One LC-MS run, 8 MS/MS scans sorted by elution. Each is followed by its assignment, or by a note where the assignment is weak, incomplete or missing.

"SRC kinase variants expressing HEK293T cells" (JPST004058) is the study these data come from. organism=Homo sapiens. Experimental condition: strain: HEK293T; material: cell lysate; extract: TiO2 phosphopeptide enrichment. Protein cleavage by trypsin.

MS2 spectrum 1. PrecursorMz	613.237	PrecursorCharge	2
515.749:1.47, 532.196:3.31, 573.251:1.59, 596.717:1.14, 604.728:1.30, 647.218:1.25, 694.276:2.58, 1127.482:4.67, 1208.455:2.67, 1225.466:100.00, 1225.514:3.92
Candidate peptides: {"GYSDRDGY(ph)GR": "60%", "something unlisted": "40%"}
Annotated peaks: 532.196: y4; 604.728: prec-NH3++; 647.218: y5; 694.276: b6; 1225.466: prec

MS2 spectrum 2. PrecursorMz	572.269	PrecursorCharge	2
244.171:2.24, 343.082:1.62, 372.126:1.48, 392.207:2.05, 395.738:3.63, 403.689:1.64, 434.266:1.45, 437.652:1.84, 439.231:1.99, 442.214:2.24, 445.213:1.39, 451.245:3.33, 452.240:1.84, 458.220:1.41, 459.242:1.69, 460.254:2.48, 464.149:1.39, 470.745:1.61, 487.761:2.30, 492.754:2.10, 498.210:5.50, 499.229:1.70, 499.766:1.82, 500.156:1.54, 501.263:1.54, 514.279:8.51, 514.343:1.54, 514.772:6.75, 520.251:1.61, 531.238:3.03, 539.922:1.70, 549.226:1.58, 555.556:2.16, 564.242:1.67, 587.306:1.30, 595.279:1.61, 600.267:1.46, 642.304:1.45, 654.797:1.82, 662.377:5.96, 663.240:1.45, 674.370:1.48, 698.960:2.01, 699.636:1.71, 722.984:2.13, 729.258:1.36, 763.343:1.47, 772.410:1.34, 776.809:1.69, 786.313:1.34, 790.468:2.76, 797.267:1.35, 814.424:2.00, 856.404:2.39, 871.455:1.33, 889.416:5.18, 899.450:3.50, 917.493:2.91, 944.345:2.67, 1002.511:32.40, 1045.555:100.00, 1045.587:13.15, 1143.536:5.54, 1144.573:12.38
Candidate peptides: {"AS(ph)DKDITVSK": "90%"}
PTMs: phosphorylation on S2
Bond coverage: 3 of 9
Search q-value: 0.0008
From protein: Nuclear pore complex protein Nup153 (NUP153, P49790)
Position in protein: 191-200
Species: Homo sapiens
Stretches of unproven order: A1-D3, D5-I6, T7-K10
Annotated peaks: 395.738: y7++; 434.266: y4; 464.149: b4-H2O; 487.761: y9-H3PO4++; 662.377: y6; 790.468: y7; 899.450: b9-H3PO4; 1143.536: prec

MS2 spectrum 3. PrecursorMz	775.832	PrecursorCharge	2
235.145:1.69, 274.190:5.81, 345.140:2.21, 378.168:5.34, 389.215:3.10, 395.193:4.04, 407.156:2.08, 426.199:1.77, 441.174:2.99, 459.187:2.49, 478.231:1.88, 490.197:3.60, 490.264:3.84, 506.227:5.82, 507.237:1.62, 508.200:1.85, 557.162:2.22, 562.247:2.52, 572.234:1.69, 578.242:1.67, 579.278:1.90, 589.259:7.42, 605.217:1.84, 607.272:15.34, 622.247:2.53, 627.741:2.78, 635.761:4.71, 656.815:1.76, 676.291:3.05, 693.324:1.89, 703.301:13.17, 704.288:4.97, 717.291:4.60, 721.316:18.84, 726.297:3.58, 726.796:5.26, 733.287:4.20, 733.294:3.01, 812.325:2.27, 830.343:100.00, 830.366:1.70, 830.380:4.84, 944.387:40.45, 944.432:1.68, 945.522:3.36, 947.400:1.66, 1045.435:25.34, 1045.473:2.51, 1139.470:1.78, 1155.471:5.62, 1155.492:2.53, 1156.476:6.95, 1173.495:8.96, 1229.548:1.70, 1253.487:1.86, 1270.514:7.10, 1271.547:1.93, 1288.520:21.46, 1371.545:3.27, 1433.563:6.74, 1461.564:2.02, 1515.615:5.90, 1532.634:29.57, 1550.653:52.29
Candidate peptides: {"VYDQTNPY(ph)TDVR": "99%"}
PTMs: phosphorylation on Y8
Bond coverage: 10 of 11
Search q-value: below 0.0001
From protein: Ubiquitin carboxyl-terminal hydrolase 24 (USP24, Q9UPU5)
Position in protein: 2017-2028
Species: Homo sapiens
Stretches of unproven order: V11-R12
Annotated peaks: 235.145: a2; 274.190: y2; 345.140: int(DQT); 378.168: b3; 389.215: y3; 407.156: int(YDQ); 459.187: int(DQTN); 478.231: a4; 490.264: y4; 506.227: b4; 557.162: int(PY(ph)TD); 578.242: y9-H2O++; 579.278: a5; 589.259: b5-H2O; 607.272: b5; 635.761: y10-H2O++; 693.324: a6; 703.301: b6-H2O; 704.288: b6-NH3; 717.291: y11-H2O++; 721.316: b6; 726.297: y11++; 726.796: y11++ 13C; 733.294: y5; 812.325: y6-H2O; 830.343: y6; 944.387: y7; 1045.435: y8; 1155.492: y9-H2O; 1156.476: y9-NH3; 1173.495: y9; 1270.514: y10-H2O; 1288.520: y10; 1433.563: y11-H2O; 1550.653: prec

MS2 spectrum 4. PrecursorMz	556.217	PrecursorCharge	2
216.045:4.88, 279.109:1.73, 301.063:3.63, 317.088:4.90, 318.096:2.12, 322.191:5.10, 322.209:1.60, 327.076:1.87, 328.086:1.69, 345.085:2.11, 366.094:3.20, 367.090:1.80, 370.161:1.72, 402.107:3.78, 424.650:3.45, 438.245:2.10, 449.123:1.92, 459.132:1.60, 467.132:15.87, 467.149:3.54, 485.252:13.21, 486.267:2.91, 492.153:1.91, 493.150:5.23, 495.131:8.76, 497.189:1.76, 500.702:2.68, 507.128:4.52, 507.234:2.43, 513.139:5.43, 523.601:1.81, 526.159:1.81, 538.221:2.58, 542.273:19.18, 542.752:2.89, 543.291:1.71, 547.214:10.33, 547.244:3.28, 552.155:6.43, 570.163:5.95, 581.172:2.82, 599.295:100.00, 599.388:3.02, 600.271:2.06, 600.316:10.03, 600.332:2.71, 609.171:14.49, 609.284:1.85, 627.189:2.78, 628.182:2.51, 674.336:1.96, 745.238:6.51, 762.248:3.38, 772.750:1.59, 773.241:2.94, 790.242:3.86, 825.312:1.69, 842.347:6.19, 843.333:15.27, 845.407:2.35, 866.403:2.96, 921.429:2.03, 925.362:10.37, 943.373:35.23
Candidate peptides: {"(pyro)-QGTY(ph)GGYFR": "99%"}
PTMs: cyclisation to pyroglutamate on the N-terminus and phosphorylation on Y4
Bond coverage: 6 of 8
Stretches of unproven order: T3-Y4, F8-R9
Annotated peaks: 317.088: int(TY(ph)-CO); 322.191: y2; 327.076: int(TY(ph)-H2O); 345.085: int(TY(ph)); 402.107: int(GTY(ph)); 459.132: int(GTY(ph)G); 485.252: y3; 495.131: b4-H2O; 500.702: y8++; 507.234: prec-H3PO4++; 513.139: b4; 542.273: y4; 547.214: prec-H2O++; 552.155: b5-H2O; 570.163: b5; 599.295: y5; 609.171: b6-H2O; 762.248: a7; 790.242: b7; 925.362: y7-H2O; 943.373: y7

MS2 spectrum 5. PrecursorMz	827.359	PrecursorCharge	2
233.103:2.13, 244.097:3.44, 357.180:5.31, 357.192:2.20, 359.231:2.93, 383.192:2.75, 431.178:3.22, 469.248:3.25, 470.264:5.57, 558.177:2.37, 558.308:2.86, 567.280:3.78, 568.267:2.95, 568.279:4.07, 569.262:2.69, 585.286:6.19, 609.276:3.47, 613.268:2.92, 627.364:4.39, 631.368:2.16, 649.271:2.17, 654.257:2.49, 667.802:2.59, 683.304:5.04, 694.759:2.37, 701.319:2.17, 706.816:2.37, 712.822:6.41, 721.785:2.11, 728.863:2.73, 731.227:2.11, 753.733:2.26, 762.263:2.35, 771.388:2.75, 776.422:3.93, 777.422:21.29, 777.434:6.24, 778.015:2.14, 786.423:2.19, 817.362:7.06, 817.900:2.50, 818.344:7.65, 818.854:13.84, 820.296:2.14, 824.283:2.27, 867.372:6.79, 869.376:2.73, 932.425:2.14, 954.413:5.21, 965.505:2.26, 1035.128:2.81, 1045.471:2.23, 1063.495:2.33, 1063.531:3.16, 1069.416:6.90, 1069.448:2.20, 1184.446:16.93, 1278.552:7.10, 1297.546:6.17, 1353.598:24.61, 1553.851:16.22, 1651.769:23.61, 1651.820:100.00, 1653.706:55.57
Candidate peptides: {"QDILDDSGY(ph)VSAYK": "60%", "QDILDDSGYVSAY(ph)K": "30%", "something unlisted": "10%"}
Same sequence; the site is what is uncertain.
From protein: Tubulin polymerization-promoting protein family member 3 (TPPP3, Q9BW30)
Position in protein: 152-165
Species: Homo sapiens
Annotated peaks, assuming the first: 244.097: b2; 357.180: b3; 470.264: b4; 567.280: b5-H2O; 568.267: b5-NH3; 585.286: b5; 649.271: y11++; 683.304: b6-NH3; 818.344: prec-H2O++; 818.854: prec-NH3++; 867.372: y7; 954.413: y8; 1069.416: y9; 1184.446: y10; 1297.546: y11; 1653.706: prec

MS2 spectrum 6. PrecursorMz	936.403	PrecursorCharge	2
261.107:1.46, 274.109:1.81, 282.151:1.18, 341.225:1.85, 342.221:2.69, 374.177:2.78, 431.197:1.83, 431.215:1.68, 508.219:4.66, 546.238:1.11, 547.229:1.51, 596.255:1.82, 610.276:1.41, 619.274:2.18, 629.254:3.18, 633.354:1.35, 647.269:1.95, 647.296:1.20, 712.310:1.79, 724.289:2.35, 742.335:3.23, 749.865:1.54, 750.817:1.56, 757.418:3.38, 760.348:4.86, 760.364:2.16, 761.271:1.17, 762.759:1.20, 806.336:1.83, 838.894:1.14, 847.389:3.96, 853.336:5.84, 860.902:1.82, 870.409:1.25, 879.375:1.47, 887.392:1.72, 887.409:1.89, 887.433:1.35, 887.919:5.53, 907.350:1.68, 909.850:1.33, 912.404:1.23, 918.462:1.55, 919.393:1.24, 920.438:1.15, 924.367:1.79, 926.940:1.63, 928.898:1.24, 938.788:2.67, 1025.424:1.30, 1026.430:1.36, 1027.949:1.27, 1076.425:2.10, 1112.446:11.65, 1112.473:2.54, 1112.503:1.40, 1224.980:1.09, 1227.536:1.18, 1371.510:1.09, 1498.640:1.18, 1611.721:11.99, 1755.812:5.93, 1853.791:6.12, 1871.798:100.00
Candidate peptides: {"MEIGDTLSTAEESS(ph)PPK": "98%"}
PTMs: phosphorylation on S14
Bond coverage: 11 of 16
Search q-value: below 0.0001
From protein: Histone-lysine N-methyltransferase SETD2 (SETD2, Q9BYW2)
Position in protein: 118-134
Species: Homo sapiens
Stretches of unproven order: M1-E2, D5-T6, E12-S13, P15-K17
Annotated peaks: 341.225: y3; 374.177: b3; 431.197: b4; 508.219: y4; 619.274: a6; 629.254: b6-H2O; 647.269: b6; 712.310: y13-H2O++; 724.289: y6; 742.335: b7-H2O; 760.348: b7; 847.389: b8; 853.336: y7; 887.409: prec-H3PO4++; 907.350: y8-NH3; 924.367: y8; 1025.424: y9; 1026.430: y9 13C; 1112.446: y10; 1498.640: y14; 1611.721: y15; 1871.798: prec

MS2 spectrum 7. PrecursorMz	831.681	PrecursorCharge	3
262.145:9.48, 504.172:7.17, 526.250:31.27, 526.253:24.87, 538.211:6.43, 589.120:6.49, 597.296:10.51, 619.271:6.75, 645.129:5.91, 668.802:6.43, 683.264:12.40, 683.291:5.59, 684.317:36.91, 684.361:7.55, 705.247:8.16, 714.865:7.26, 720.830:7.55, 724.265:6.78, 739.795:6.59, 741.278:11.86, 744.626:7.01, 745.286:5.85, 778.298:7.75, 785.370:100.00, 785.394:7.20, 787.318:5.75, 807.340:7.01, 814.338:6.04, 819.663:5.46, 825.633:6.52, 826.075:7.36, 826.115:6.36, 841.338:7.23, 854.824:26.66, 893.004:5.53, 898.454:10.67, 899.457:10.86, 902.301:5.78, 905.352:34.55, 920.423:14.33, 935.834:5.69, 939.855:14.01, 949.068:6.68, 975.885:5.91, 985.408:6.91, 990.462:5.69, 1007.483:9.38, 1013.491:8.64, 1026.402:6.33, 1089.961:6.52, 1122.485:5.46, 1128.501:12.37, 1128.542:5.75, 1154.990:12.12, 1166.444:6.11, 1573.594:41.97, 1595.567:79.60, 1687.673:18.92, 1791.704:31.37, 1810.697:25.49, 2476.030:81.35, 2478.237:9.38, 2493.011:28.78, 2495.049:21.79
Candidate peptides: {"DAEAHPWLSDY(ph)DDLTSATYDK": "99%"}
PTMs: phosphorylation on Y11
Bond coverage: 12 of 20
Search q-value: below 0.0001
From protein: Peroxisomal targeting signal 1 receptor (PEX5, P50542)
Position in protein: 302-322
Species: Homo sapiens
Stretches of unproven order: D1-H5, P6-W7, S9-D10, T18-Y19, D20-K21
Annotated peaks: 262.145: y2; 526.250: y4; 589.120: int(DY(ph)DD); 597.296: y5; 683.264: b11++; 684.317: y6; 778.298: y13-H2O++; 785.370: y7; 807.340: b7; 854.824: b14++; 898.454: y8; 899.457: y8 13C; 905.352: b15++; 920.423: b8; 939.855: b16-H2O++; 985.408: y16++; 1013.491: y9; 1122.485: b10; 1128.501: y10; 1573.594: y13; 1595.567: b13; 1791.704: b15-H2O; 2493.011: prec

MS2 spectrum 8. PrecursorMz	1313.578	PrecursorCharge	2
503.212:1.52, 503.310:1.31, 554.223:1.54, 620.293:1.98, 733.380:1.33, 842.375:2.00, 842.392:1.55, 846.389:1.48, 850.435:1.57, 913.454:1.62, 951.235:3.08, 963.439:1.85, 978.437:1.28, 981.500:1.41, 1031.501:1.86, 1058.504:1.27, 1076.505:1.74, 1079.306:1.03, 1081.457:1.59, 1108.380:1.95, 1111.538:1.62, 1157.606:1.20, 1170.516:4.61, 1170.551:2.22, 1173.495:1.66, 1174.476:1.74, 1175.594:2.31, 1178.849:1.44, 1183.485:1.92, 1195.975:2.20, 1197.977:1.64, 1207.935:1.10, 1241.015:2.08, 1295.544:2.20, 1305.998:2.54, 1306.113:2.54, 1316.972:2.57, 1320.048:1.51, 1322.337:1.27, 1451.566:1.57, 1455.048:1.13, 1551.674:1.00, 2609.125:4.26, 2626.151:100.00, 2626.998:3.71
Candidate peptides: {"LVEYDIDEVVYDEDSPY(ph)QNIK": "75%", "LVEYDIDEVVYDEDS(ph)PYQNIK": "10%", "something unlisted": "15%"}
Same sequence; the site is what is uncertain.
From protein: Spermine synthase (SMS, P52788)
Position in protein: 131-151
Species: Homo sapiens
Annotated peaks, assuming the first: 620.293: b5; 733.380: b6; 842.375: y6; 1058.504: b9-H2O; 1076.505: b9; 1173.495: y9; 1175.594: b10; 1451.566: y11; 2626.151: prec